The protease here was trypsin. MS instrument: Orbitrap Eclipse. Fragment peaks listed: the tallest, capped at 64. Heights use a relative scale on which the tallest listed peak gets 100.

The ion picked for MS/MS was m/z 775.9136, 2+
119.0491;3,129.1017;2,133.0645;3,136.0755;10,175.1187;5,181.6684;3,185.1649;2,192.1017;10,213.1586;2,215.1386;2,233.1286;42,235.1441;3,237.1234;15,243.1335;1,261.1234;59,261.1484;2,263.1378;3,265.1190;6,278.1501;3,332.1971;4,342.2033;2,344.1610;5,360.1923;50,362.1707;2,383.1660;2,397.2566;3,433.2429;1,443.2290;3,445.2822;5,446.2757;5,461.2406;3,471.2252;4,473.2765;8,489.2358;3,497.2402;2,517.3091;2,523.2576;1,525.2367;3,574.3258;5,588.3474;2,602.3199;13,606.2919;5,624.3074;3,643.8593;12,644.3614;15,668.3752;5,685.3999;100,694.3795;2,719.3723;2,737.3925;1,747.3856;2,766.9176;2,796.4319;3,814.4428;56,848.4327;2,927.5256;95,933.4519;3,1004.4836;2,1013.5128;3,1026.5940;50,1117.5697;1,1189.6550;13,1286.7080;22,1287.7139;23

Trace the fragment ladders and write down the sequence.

The precursor has m/z 775.9136 and charge 2+, which gives a neutral mass of 1549.813 Da.

Take water plus a proton (19.018) as the start and read the y series from the C-terminus:
y1 175.1187: +156.1009 = R
y 446.2757: +271.1570 = residues not identified by this step
y 517.3091: +71.0334 = A
y 588.3474: +71.0383 = A
y 685.3999: +97.0525 = P
y 814.4428: +129.0429 = E
y 927.5256: +113.0828 = L/I
y 1026.5940: +99.0684 = V
y 1189.6550: +163.0610 = Y
y 1286.7080: +97.0530 = P
The gap from the last y ion to the whole peptide (MH+) is 264.11, which corresponds to possibly T + Y

In the b series, reading runs from the N-terminus and begins at a proton (1.007):
b2 265.1190: +264.1117 = possibly T + Y
b3 362.1707: +97.0517 = P
b4 525.2367: +163.0660 = Y
b5 624.3074: +99.0707 = V
b6 737.3925: +113.0851 = L/I

From these steps alone: [264.1117 Da]PYVLEPAA[271.1570 Da]R. L is written for L/I.

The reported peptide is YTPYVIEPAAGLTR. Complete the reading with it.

264.1117 Da is YT, whose residues add up to 264.111.
271.1570 Da is GLT, whose residues add up to 271.153.
Whole peptide: calculated 1549.814 Da, measured 1549.813.

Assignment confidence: 99%
What each peak is:
  175.1187 y1 +R
  446.2757 y4 +GLT
  517.3091 y5 +A
  588.3474 y6 +A
  685.3999 y7 +P
  814.4428 y8 +E
  927.5256 y9 +I
  1026.5940 y10 +V
  1189.6550 y11 +Y
  1286.7080 y12 +P
  643.8593 y12(2+)
  694.3795 y13(2+) +T
  265.1190 b2 +YT
  362.1707 b3 +P
  525.2367 b4 +Y
  624.3074 b5 +V
  737.3925 b6 +I
  668.3752 y7-17
  796.4319 y8-18
  344.1610 b3-18
  606.2919 b5-18
  719.3723 b6-18
  237.1234 a2
  497.2402 a4
  766.9176 parent-18(2+)
  185.1649 internal VI-28
  213.1586 internal VI
  215.1386 internal LT
  233.1286 internal PY-28
  235.1441 internal YV-28
  243.1335 internal IE
  261.1234 internal PY
  263.1378 internal YV
  342.2033 internal VIE
  360.1923 internal PYV
  461.2406 internal TPYV
  473.2765 internal PYVI
  602.3199 internal PYVIE
  136.0755 Y immonium
  644.3614 y12(2+) M+1
  1287.7139 y12 M+1